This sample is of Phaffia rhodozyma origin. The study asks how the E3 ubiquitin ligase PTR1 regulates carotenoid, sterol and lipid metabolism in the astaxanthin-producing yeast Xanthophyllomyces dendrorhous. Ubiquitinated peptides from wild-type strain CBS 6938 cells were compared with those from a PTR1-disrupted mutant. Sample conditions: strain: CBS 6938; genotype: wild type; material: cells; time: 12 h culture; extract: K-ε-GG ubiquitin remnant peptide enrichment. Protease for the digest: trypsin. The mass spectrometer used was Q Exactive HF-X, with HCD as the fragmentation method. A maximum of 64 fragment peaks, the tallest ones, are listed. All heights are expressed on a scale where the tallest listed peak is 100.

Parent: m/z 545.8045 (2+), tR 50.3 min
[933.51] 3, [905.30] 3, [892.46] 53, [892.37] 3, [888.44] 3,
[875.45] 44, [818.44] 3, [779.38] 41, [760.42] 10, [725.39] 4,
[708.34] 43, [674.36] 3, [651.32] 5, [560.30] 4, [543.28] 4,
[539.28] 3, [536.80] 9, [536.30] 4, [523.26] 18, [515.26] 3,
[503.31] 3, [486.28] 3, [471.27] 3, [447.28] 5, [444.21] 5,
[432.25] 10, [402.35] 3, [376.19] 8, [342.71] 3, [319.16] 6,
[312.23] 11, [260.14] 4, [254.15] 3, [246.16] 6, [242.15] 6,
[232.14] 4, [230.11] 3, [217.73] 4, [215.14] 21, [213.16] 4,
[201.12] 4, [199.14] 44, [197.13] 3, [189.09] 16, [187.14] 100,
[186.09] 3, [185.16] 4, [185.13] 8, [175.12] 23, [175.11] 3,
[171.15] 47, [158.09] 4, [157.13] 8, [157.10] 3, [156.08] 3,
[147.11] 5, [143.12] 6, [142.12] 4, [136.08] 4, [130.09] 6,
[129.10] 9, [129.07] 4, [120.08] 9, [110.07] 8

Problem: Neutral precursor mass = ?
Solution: 1089.594 Da = 2 × (m/z − 1.00728).

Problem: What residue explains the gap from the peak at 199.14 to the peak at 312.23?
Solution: Gap: 113.09 | Match: leucine or isoleucine (L/I) | Residue mass: 113.08

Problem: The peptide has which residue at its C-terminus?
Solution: The residue is arginine (R).

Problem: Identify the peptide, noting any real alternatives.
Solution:
  VVLAGQFGSGR: almost certain

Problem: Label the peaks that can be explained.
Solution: [(175.12, "y1+"), (232.14, "y2+"), (376.19, "y4+"), (523.26, "y5+"), (651.32, "y6+"), (708.34, "y7+"), (779.38, "y8+"), (892.46, "y9+"), (199.14, "b2+"), (312.23, "b3+"), (158.09, "y1-NH3+"), (171.15, "a2+"), (536.80, "parent-H2O++"), (129.07, "internal-AG"), (157.13, "internal-LA-CO"), (185.13, "internal-LA"), (185.16, "internal-VL-CO"), (186.09, "internal-GQ"), (213.16, "internal-VL"), (242.15, "internal-LAG"), (120.08, "Imm-F")]

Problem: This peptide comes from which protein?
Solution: GSP1 (GSP1, A0A0F7SFB6), residues 8 to 18.

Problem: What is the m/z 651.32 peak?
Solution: The ion observed at m/z 651.32 is y6+. It represents the last 6 residues (QFGSGR), charge 1+.

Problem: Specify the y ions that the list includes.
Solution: y1, y2, y4, y5, y6, y7, y8 and y9.

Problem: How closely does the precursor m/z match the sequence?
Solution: Error +1.2 ppm vs. calculated m/z 545.8038.